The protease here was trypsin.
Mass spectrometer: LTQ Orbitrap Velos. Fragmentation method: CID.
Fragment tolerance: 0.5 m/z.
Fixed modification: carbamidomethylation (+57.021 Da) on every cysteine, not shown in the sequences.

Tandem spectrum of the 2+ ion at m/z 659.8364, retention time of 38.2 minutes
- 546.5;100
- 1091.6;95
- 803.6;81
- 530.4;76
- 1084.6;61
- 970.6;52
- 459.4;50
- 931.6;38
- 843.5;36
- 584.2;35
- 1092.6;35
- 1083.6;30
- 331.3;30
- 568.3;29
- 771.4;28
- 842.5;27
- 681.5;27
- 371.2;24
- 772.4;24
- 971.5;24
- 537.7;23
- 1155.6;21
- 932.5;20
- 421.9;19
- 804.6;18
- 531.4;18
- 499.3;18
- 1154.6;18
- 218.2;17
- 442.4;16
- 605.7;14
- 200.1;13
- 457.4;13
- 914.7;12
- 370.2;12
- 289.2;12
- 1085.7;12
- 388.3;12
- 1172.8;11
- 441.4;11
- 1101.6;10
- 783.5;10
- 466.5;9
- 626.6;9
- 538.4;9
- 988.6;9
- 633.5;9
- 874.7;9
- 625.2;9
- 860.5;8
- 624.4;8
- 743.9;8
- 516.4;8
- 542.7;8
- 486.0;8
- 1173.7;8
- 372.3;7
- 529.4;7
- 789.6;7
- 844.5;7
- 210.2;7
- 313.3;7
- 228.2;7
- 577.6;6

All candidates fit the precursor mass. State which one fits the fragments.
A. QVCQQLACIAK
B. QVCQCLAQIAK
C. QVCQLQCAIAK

Candidate B.

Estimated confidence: 99%
Marked peaks: 218.2 is y2, 331.3 is y3, 459.4 is y4, 530.4 is y5, 803.6 is y7, 931.6 is y8, 466.5 is y8²⁺, 1091.6 is y9, 546.5 is y9²⁺, 228.2 is b2, 388.3 is b3, 516.4 is b4, 789.6 is b6, 860.5 is b7, 988.6 is b8, 1101.6 is b9, 313.3 is y3-H2O, 441.4 is y4-H2O, 442.4 is y4-NH3, 210.2 is b2-H2O, 370.2 is b3-H2O, 371.2 is b3-NH3, 499.3 is b4-NH3, 771.4 is b6-H2O, 842.5 is b7-H2O, 843.5 is b7-NH3, 970.6 is b8-H2O, 1083.6 is b9-H2O, 1084.6 is b9-NH3, 1154.6 is b10-H2O, 1155.6 is b10-NH3, 200.1 is a2 or y2-H2O, 372.3 is b3-NH3 13C, 531.4 is y5 13C, 804.6 is y7 13C, 844.5 is b7-NH3 13C, 932.5 is y8 13C, 1085.7 is b9-NH3 13C, 1092.6 is y9 13C